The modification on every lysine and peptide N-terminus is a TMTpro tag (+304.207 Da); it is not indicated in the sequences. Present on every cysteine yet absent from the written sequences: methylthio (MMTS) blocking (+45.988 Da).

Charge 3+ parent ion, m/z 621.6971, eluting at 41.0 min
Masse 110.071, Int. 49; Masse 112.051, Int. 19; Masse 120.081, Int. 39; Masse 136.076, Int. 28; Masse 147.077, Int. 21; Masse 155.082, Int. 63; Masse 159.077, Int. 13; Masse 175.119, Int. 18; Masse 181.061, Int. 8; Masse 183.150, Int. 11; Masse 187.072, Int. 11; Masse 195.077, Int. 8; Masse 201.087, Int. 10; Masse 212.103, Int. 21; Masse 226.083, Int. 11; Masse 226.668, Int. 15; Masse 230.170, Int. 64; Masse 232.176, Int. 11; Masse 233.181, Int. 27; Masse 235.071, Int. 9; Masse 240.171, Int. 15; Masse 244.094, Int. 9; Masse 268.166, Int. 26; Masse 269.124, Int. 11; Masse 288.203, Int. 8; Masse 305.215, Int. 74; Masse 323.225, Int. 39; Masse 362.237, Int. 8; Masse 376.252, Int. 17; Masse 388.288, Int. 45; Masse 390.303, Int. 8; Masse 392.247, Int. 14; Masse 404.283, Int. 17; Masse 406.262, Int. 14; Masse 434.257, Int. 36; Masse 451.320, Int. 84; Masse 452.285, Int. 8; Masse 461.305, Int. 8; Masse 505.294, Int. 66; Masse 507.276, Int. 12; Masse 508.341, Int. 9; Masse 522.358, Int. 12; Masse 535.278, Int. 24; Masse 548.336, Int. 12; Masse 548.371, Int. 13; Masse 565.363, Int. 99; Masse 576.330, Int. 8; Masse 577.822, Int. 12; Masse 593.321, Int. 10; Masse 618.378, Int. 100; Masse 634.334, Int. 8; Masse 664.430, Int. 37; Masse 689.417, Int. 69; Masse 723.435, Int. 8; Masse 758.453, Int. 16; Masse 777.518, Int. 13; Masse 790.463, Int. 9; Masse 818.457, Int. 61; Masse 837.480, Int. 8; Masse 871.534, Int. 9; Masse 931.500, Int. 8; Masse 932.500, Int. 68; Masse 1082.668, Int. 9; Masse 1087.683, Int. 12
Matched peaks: 451.32 (y1 +K); 565.36 (y2 +N); 664.43 (y3 +V); 777.52 (y4 +L); 434.26 (b1 +E); 505.29 (b2 +A); 618.38 (b3 +L); 689.42 (b4 +A); 818.46 (b5 +E); 932.50 (b6 +N); 548.34 (y2-NH3); 406.26 (a1); 790.46 (a5); 155.08 (internal PG); 201.09 (internal AE); 212.10 (internal NP); 226.08 (internal EN-H2O); 244.09 (internal EN); 268.17 (internal PGL); 269.12 (internal NPG); 305.22 (intact tag)
Leading candidate: EALAENPGLVNK
Confidence: firm, 99%
Not ruled out: -
Modifications: only the fixed ones
Elemental formula: C70[13C]14H141N17[15N]4O25
Calculated monoisotopic mass: 1862.0759 Da
Explained intensity: 55%
Bond coverage: 10 of 11
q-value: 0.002
Protein: Glycine cleavage system H protein, mitochondrial (GCSH, P23434)
Location: 125-136
Species: Homo sapiens
Observed mass: 1862.069 Da

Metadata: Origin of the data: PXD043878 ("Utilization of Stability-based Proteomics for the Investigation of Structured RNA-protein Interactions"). The sample was taken from Homo sapiens. Conditions of this sample: strain: LNCaP; material: nuclear lysate. Proteins were cut into peptides with trypsin. Spectra from Orbitrap Exploris 480, fragmentation method HCD.